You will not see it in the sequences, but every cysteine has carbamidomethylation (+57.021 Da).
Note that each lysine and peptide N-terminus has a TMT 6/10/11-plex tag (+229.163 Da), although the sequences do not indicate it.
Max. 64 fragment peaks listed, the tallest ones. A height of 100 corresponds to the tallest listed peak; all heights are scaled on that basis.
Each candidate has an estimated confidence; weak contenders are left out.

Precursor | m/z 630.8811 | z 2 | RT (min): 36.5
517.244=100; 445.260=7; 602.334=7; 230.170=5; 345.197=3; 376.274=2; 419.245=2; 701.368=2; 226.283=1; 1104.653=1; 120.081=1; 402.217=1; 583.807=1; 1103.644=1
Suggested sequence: DQLDIAK (fairly confident, 90%)
Mods: only the fixed ones; Explained intensity: 14%; Cleavages seen: 3 of 6; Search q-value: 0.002; Observed mass: 1259.748 Da; Residues the ladder does not order: Q2-D4, I5-A6
Marked peaks: cleaved tag = 230.170, b1 = 345.197, y1 = 376.274, a2 = 445.260, b4 = 701.368

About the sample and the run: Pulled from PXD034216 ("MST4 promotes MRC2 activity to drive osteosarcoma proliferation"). The material is from Homo sapiens. Conditions of this sample: strain: SaOS-2; material: osteosarcoma cells; tmt mix: MST4 overexpression and empty vector control, three replicates each. The protease here was trypsin. Instrument = Orbitrap Fusion; fragmentation = HCD.